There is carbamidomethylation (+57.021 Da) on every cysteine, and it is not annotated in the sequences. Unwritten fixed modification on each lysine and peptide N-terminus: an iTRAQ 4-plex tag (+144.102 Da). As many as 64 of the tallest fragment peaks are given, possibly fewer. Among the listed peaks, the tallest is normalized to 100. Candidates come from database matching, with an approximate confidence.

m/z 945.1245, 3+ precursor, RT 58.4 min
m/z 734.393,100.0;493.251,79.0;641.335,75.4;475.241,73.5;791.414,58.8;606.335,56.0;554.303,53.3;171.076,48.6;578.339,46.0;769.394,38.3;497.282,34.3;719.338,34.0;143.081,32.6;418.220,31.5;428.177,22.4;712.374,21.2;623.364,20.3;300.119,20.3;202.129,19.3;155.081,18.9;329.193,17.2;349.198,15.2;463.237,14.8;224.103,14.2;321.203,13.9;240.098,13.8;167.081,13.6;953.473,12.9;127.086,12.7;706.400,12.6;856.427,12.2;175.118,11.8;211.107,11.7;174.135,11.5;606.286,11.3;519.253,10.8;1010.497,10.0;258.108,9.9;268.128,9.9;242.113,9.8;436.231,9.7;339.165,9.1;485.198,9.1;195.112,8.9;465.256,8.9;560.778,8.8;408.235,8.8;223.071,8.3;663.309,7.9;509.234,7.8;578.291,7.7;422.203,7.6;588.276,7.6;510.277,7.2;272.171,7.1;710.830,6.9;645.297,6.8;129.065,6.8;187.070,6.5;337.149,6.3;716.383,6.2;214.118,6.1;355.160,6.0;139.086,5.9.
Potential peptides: {"GFSGLQGPP(ox)GPPGSP(ox)GEQGPSGASGPAGPR": "45%", "GFSGLQGPPGPP(ox)GSP(ox)GEQGPSGASGPAGPR": "20%"}
Too few site-determining ions to place the modification firmly.
Observed mass: 2832.352 Da
Matched peaks (top candidate):
127.086: int GP-CO
129.065: int GA
143.081: int P(ox)G-CO
155.081: int GP
171.076: int P(ox)G
174.135: a(1)+
175.118: y(1)+
187.070: int GE
195.112: int PP
202.129: b(1)+
211.107: int PP(ox)
224.103: int PGS-H2O
240.098: int EQ-H2O
242.113: int PGS
258.108: int EQ
268.128: int GPP(ox)
272.171: y(2)+
300.119: int P(ox)GE
321.203: a(2)+
329.193: y(3)+
339.165: int PPGS
349.198: b(2)+
355.160: int PGSP(ox)
408.235: a(3)+
418.220: b(3)-H2O+
422.203: int P(ox)GPPG
428.177: int P(ox)GEQ
436.231: b(3)+
465.256: a(4)+
475.241: b(4)-H2O+
485.198: int P(ox)GEQG
493.251: b(4)+
497.282: y(5)+
509.234: int P(ox)GPPGS
519.253: int PP(ox)GPPG
554.303: y(6)+
560.778: y(13)-H2O++
578.339: a(5)+
606.335: b(5)+
641.335: y(7)+
706.400: a(6)+
710.830: y(16)-NH3++
712.374: y(8)+
716.383: b(6)-H2O+
719.338: y(16)++
734.393: b(6)+
769.394: y(9)+
791.414: b(7)+
856.427: y(10)+
953.473: y(11)+
1010.497: y(12)+

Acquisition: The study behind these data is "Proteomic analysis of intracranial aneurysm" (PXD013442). The sample analysed here came from Homo sapiens. Recorded for this sample: material: brain vessel tissue; groups in itraq mix: control and three intracranial aneurysm subgroups (pooled). The protease here was trypsin. For these measurements the instrument was LTQ Orbitrap and fragmentation was done by HCD.